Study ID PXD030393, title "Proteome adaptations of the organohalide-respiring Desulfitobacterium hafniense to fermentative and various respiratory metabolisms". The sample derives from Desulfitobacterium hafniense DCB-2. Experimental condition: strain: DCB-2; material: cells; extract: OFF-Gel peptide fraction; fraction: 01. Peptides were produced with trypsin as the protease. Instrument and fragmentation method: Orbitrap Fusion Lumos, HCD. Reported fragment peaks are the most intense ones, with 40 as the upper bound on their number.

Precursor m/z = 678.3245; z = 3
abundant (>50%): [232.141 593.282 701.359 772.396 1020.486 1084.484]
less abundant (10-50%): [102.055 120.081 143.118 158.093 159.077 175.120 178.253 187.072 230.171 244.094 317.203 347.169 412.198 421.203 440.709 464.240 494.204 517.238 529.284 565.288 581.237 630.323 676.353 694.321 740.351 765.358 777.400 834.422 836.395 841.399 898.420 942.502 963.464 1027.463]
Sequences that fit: {"[+229.1629]-SM[+15.9949]EFTGEGIAALSM[+15.9949]DGR": "confident"}
Modifications: a TMT 6/10/11-plex tag on the N-terminus, oxidation on M2 and oxidation on M14
Mass error: +3.6 ppm
Matched intensity: 94%
Cleavages seen: 16 of 16
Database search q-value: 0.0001
Protein match: 3-isopropylmalate dehydratase large subunit (leuC, Q24XT4)
Order taken from the database: none
Annotated peaks: [(175.12, "y_1"), (232.14, "y_2"), (347.17, "y_3"), (494.20, "y_4"), (581.24, "y_5"), (694.32, "y_6"), (765.36, "y_7"), (836.40, "y_8"), (317.20, "b_1"), (464.24, "b_2"), (593.28, "b_3"), (740.35, "b_4"), (841.40, "b_5"), (898.42, "b_6"), (1027.46, "b_7"), (1084.48, "b_8"), (158.09, "y_1-NH3"), (517.24, "y_5-CH4SO"), (630.32, "y_6-CH4SO"), (701.36, "y_7-CH4SO"), (772.40, "y_8-CH4SO"), (942.50, "y_10-CH4SO"), (529.28, "b_3-CH4SO"), (676.35, "b_4-CH4SO"), (777.40, "b_5-CH4SO"), (834.42, "b_6-CH4SO"), (963.46, "b_7-CH4SO"), (1020.49, "b_8-CH4SO"), (565.29, "a_3"), (159.08, "internal TG"), (187.07, "internal GE"), (244.09, "internal GEG"), (102.06, "Imm-E"), (120.08, "Imm-F"), (230.17, "whole tag")]